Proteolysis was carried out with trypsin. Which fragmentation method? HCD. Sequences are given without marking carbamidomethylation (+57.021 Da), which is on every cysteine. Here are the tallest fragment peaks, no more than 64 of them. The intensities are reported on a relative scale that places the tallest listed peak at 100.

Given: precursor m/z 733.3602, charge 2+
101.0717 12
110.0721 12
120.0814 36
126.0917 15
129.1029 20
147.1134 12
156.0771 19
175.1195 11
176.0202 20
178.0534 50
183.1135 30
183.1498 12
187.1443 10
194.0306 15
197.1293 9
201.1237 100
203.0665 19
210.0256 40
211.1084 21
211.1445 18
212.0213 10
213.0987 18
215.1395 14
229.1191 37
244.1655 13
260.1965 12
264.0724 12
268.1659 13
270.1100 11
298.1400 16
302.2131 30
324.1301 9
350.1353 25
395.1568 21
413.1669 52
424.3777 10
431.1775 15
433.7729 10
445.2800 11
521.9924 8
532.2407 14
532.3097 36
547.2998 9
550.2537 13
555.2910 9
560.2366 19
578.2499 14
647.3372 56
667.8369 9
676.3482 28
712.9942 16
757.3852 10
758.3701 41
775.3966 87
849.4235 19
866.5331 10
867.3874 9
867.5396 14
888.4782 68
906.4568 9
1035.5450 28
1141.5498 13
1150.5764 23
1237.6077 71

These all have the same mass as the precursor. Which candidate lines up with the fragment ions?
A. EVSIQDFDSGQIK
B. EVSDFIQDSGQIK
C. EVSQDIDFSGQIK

B = EVSDFIQDSGQIK.

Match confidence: 99%
Fragment ions:
a_2	201.1237
y_7	775.3966
y_11	1237.6077
y_8	888.4782
y_6	647.3372
b_4-H2O	413.1669
y_7-NH3	758.3701
b_2	229.1191
y_5	532.3097
F immonium	120.0814
y_9	1035.5450
internal-SDF	350.1353
y_10	1150.5764
b_2-H2O	211.1084
y_1-H2O	129.1029
internal-SD	203.0665
b_5-H2O	560.2366
b_3-H2O	298.1400
b_4	431.1775
b_5	578.2499
a_5	550.2537
Q immonium	101.0717
y_2	260.1965
y_1	147.1134
y_4	445.2800
y_7-H2O	757.3852